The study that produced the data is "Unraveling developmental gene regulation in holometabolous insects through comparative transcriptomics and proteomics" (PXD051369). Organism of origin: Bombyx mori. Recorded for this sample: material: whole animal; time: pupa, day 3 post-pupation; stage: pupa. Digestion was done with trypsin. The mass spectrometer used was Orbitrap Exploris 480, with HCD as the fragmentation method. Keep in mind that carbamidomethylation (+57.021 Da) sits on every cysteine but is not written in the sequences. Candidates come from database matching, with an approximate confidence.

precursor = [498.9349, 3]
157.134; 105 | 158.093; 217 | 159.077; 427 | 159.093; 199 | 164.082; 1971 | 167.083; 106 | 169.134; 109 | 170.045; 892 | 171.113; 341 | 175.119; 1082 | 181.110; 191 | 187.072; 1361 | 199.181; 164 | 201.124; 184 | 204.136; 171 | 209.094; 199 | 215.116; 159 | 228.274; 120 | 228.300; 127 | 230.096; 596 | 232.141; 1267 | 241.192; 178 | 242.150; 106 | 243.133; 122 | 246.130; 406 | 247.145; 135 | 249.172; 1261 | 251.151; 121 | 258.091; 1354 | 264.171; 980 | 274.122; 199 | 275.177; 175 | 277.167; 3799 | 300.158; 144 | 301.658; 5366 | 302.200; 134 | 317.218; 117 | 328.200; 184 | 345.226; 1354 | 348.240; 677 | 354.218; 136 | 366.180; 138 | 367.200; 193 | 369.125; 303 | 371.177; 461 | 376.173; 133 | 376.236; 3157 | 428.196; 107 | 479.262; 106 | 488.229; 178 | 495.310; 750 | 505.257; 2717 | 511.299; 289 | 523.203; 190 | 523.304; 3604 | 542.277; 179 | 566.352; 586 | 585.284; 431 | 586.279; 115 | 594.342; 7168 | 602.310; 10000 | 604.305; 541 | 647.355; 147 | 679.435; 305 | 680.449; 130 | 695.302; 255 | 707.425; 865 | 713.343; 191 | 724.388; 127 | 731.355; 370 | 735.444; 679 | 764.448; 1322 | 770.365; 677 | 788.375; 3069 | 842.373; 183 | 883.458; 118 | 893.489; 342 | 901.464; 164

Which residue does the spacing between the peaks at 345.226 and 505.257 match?
Observed 160.031, residue mass 160.031, matched to cysteine (C) with carbamidomethylation.

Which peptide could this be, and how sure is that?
{"(+26.02)-HLVFAIGEPCIGR": "90%"}

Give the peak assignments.
y1 175.12; y2 232.14; y3 345.23; y4 505.26; y5 602.31; y5++ 301.66; y6 731.36; y6++ 366.18; y7 788.38; y8 901.46; b1 164.08; b2 277.17; b3 376.24; b4 523.30; b5 594.34; b6 707.43; b6++ 354.22; b7 764.45; b8 893.49; y1-NH3 158.09; y2-NH3 215.12; y3-NH3 328.20; y4-NH3 488.23; y5-NH3 585.28; y6-H2O 713.34; y7-H2O 770.37; a2 249.17; a3 348.24; a4 495.31; a6 679.44; int. GE-CO 159.08; int. IG 171.11; int. GE 187.07; int. PC-CO 230.10; int. AIG 242.15; int. CI-CO 246.13; int. VF 247.15; int. PC 258.09; int. CI 274.12; int. IGE 300.16; int. PCI 371.18; int. PCIG 428.20

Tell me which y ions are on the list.
y1, y2, y3, y4, y5, y6, y7 and y8.

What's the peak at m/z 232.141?
Peak m/z 232.141 -> y2: the last 2 residues (GR), charge 1+.

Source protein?
Apolipophorins (A0A8R2AHC4), residues 3152 to 3164; the same sequence is also encoded elsewhere (other genes: 2).